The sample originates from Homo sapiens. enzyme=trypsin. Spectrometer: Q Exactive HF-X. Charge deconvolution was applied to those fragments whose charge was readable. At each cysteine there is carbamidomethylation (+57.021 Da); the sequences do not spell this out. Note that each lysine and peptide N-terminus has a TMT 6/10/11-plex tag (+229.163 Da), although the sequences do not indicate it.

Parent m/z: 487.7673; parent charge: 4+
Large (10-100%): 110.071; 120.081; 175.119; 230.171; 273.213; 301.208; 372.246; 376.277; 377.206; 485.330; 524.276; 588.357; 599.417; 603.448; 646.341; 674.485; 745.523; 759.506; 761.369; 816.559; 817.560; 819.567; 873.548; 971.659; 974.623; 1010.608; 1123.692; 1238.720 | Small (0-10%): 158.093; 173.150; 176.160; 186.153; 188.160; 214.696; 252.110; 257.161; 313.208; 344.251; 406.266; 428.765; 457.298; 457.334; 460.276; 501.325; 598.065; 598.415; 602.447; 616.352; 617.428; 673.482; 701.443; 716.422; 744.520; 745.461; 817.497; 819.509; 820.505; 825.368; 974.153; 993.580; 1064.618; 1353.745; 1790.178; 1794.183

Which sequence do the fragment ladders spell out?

For the precursor at m/z 487.7673 in charge state 4+, the neutral mass is 1947.040 Da.

The y series goes from the C-terminus, and its starting value is water plus a proton (19.018):
y1 175.119: +156.101 = R
y(n) 759.506: +584.387 = an unresolved gap
y(n) 873.548: +114.042 = N
y(n) 1010.608: +137.060 = H
y(n) 1123.692: +113.084 = L/I
y(n) 1238.720: +115.028 = D
y(n) 1353.745: +115.025 = D
Beyond the last y ion, up to the whole peptide (MH+): 594.30 = an unresolved gap

The b series goes from the N-terminus, and its starting value is a proton (1.007):
b1 377.206: +376.199 = M(+15.99) with the terminal +229.16
b2 524.276: +147.070 = F
b(n) 825.368: +301.092 = possibly D + W

From b 524.276, y 1353.745 and the neutral mass: 71.03 = A

Sequence with mass gaps: M[Oxidation]FADDLHN<584.387>R. L stands for leucine or isoleucine, which have the same mass.

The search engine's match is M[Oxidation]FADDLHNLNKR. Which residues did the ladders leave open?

Gap 584.387 -> LNK[TMT6plex] (584.385)
Its calculated mass is 1947.040 Da, and the precursor gives 1947.040.

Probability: 0.99
Peaks accounted for: y1 at 175.12; y4 at 759.51; y5 at 873.55; y6 at 1010.61; y7 at 1123.69; y8 at 1238.72; y9 at 1353.75; b1 at 377.21; b2 at 524.28; b5 at 825.37; y1-NH3 at 158.09; y5-NH3++ at 428.77; y6-NH3 at 993.58; b2-CH4SO at 460.28; b4-CH4SO at 646.34; b5-CH4SO at 761.37; imm(H) at 110.07; imm(F) at 120.08; cleaved tag at 230.17